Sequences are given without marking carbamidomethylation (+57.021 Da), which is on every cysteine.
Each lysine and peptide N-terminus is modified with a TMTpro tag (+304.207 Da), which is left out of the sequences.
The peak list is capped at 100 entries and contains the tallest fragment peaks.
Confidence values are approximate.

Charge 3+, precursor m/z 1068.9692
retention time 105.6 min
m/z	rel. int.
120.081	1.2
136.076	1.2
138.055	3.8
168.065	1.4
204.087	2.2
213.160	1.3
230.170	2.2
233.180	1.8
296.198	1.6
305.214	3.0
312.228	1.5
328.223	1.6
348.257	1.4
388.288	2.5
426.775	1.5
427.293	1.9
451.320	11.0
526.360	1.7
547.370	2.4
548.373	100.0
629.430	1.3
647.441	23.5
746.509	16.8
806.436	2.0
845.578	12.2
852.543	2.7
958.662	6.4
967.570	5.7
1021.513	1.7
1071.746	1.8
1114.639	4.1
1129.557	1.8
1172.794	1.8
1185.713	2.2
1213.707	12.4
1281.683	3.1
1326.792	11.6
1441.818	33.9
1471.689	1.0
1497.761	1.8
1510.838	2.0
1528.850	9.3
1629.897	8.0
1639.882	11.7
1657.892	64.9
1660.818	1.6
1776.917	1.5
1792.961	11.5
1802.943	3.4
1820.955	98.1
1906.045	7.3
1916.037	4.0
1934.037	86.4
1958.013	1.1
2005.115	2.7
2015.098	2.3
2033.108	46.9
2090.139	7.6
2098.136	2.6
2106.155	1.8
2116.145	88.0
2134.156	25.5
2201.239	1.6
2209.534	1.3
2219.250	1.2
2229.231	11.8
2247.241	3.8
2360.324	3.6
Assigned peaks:
y1 +K	451.320
y2 +P	548.373
y3 +V	647.441
y4 +V	746.509
y5 +V	845.578
y6 +L	958.662
y7 +L	1071.746
y8 +T	1172.794
b2 +KD	852.543
b2(2+)	426.775
b3 +D	967.570
b4 +F	1114.639
b5 +V	1213.707
b6 +L	1326.792
b7 +D	1441.818
b8 +S	1528.850
b9 +E	1657.892
b10 +Y	1820.955
b11 +L	1934.037
b12 +V	2033.108
b13 +T	2134.156
b14 +L	2247.241
b15 +L	2360.324
y3-H2O	629.430
b8-H2O	1510.838
b9-H2O	1639.882
b10-H2O	1802.943
b11-H2O	1916.037
b12-H2O	2015.098
b13-H2O	2116.145
b14-H2O	2229.231
a5	1185.713
a9	1629.897
a10	1792.961
a11	1906.045
a12	2005.115
a13	2106.155
a14	2219.250
internal-VL	213.160
internal-VVP	296.198
internal-LVV	312.228
internal-TLL	328.223
internal-LVTL	427.293
imm. F	120.081
imm. Y	136.076
intact tag	305.214
Leading candidate: KDDFVLDSEYLVTLLVVVPK, 99%
Mods: only the fixed ones | Elemental formula: C132[13C]21H249N25[15N]6O41 | Mass error: -0.7 ppm | Explained intensity: 94% | Bond coverage: 18 of 19 | Order not fixed by the main ion series: K1-D2

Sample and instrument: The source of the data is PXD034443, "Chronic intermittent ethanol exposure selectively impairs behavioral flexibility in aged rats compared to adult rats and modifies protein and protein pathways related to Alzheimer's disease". The sample analysed here came from Rattus norvegicus. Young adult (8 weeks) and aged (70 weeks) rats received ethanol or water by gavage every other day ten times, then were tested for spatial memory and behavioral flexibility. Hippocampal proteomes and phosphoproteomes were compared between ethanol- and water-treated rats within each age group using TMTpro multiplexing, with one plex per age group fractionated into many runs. Sample conditions: material: hippocampus; time: aged (70 weeks old at start); tmt mix: ethanol gavage and water gavage rats; fraction: 14. The digestion used trypsin. The experiment used Q Exactive HF as its mass spectrometer.